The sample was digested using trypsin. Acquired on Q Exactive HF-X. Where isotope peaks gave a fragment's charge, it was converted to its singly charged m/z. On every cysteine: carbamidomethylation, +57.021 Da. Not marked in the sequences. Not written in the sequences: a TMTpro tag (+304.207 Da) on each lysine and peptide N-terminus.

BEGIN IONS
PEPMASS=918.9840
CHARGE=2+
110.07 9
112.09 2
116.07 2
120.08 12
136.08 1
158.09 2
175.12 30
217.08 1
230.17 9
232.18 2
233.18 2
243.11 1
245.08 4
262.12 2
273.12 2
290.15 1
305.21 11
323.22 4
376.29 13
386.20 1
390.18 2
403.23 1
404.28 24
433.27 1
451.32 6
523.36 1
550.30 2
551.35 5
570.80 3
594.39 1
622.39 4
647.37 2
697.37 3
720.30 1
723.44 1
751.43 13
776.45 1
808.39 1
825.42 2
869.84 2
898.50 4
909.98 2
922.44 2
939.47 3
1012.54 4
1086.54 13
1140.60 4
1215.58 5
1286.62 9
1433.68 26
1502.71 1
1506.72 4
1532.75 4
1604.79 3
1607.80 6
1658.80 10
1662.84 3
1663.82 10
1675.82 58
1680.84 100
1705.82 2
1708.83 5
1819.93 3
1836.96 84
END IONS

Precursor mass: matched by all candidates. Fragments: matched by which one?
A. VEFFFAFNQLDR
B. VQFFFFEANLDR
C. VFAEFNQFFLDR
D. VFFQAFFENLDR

Option C. Compare the matched b and y ions: 6 for A, 6 for B, 19 for C and 8 for D.

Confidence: 0.99
Fragment annotation:
ion	m/z
immonium R-NH3	112.09
immonium F	120.08
y1-NH3	158.09
y1	175.12
y2-NH3	273.12
y2	290.15
whole tag	305.21
a1	376.29
y3-NH3	386.20
internal FNQ	390.18
y3	403.23
b1	404.28
a2	523.36
y4	550.30
b2	551.35
a3	594.39
b3	622.39
y5	697.37
a4	723.44
b4	751.43
y6-NH3	808.39
y6	825.42
b5	898.50
prec-H2O(2+)	909.98
y7-NH3	922.44
y7	939.47
b6	1012.54
y8	1086.54
b7	1140.60
y9	1215.58
y10	1286.62
y11	1433.68
b11	1662.84
prec	1836.96